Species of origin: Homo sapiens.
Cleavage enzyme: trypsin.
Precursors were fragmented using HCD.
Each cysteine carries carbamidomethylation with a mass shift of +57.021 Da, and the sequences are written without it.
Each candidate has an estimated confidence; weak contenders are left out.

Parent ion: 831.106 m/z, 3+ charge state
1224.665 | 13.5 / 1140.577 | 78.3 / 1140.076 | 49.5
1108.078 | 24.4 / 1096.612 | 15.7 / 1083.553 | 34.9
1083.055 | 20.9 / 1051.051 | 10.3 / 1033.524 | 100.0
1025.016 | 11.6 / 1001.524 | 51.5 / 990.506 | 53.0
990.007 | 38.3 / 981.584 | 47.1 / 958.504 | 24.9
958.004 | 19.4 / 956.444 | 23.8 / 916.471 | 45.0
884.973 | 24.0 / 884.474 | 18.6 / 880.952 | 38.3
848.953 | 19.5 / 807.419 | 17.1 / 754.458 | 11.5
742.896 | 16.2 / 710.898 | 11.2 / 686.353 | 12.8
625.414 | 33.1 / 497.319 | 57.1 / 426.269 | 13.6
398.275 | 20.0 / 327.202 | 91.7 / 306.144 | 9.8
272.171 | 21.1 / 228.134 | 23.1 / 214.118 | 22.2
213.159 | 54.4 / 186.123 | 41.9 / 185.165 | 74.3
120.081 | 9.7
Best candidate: VLNVSFAFELM(ox)QDGGLEKPKPR 99%
Formula: C112H179N29O33S
Share of listed intensity explained: 98%
Bond coverage: 16 of 21
From protein: Alpha-parvin (PARVA, Q9NVD7)
Species: Homo sapiens
Measured neutral mass: 2490.296 Da
Order taken from the database: V1-L2, G14-L16, P19-K20, P21-R22
Annotation: immonium F = 120.081 | a2+ = 185.165 | internal NV-CO = 186.123 | b2+ = 213.159 | internal NV = 214.118 | internal LN = 228.134 | y2+ = 272.171 | internal SFA = 306.144 | b3+ = 327.202 | a4+ = 398.275 | b4+ = 426.269 | y4+ = 497.319 | y5+ = 625.414 | y12++ = 686.353 | y13-CH4SO++ = 710.898 | y13++ = 742.896 | y6+ = 754.458 | y14++ = 807.419 | y15-CH4SO++ = 848.953 | y15++ = 880.952 | y16-CH4SO++ = 884.474 | y16-CH4SO++ 13C = 884.973 | y16++ = 916.471 | y17-CH4SO++ = 958.004 | y17-CH4SO++ 13C = 958.504 | y9+ = 981.584 | y17++ = 990.007 | y17++ 13C = 990.506 | y18-CH4SO++ = 1001.524 | y18-NH3++ = 1025.016 | y18++ = 1033.524 | y19-CH4SO++ = 1051.051 | y19++ = 1083.055 | y19++ 13C = 1083.553 | y10+ = 1096.612 | y20-CH4SO++ = 1108.078 | y20++ = 1140.076 | y20++ 13C = 1140.577 | y11+ = 1224.665